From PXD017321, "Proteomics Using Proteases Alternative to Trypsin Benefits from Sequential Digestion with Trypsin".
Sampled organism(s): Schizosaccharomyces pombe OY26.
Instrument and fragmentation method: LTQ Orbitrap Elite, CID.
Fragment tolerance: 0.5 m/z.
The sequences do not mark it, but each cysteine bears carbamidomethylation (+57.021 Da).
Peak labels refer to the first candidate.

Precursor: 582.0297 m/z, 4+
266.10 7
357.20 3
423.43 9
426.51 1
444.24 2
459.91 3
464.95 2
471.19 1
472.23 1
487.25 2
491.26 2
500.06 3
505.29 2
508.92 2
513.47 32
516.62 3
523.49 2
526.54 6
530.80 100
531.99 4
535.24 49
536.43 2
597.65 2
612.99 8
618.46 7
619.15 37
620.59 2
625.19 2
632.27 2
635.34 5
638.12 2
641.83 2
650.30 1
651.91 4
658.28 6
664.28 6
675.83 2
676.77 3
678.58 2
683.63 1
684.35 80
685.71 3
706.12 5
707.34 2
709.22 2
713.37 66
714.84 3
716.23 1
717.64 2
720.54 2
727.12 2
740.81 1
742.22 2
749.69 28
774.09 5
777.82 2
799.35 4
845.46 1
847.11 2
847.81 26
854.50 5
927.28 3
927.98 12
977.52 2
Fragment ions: y7++ (423.43), b11-H2O++ (513.47), y18-H2O+++ or y18-NH3+++ (612.99), b13++ (619.15), y12++ (641.83), y20+++ (684.35), y14++ (706.12), y21+++ (713.37), y15++ (749.69), y17++ (847.81)
Call: TSSPVCPVSGAHGGADKKCPALE
Probability: 99%
Modified residues: only the fixed ones
Formula: C96H157N29O34S2
Calculated monoisotopic mass: 2324.0889 Da
Explained intensity: 49%
Bond coverage: 8 of 22
Taxon: Schizosaccharomyces pombe
Residues whose order the peaks leave open: T1-S2, P4-C6, P7-V8, G10-A11, H12-G13, G14-D16, K17-E23